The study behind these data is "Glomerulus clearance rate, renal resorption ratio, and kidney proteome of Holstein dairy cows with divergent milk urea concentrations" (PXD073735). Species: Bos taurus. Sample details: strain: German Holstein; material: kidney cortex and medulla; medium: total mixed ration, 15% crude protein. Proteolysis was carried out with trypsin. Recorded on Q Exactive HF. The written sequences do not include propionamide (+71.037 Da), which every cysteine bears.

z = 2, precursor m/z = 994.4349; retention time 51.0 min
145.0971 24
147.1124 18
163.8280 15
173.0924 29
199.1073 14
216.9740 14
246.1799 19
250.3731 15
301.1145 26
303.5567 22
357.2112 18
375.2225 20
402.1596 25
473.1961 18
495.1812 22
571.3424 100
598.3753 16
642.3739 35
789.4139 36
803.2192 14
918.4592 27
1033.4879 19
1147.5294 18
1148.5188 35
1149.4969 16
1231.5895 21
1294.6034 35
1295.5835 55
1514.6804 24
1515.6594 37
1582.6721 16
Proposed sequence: TANDAGYFDN[Deamidated]EM[Oxidation]APVEVK, very strong
Mods: deamidation on N10 and oxidation on M12
Precursor error: +1.8 ppm
Share of listed intensity explained: 67%
Bonds covered: 13 of 17
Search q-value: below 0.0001
Protein: 3-ketoacyl-CoA thiolase, mitochondrial (ACAA2, Q3T0R7)
Organism: Bos taurus
Precursor neutral mass: 1986.855 Da
Peak labels: 145.0971 [a_2] | 147.1124 [y_1] | 173.0924 [b_2] | 246.1799 [y_2] | 301.1145 [int AND] | 357.2112 [y_3-H2O] | 375.2225 [y_3] | 402.1596 [b_4] | 473.1961 [b_5] | 571.3424 [y_5] | 642.3739 [y_6] | 789.4139 [y_7] | 918.4592 [y_8] | 1033.4879 [y_9] | 1148.5188 [y_10] | 1295.5835 [y_11] | 1515.6594 [y_13]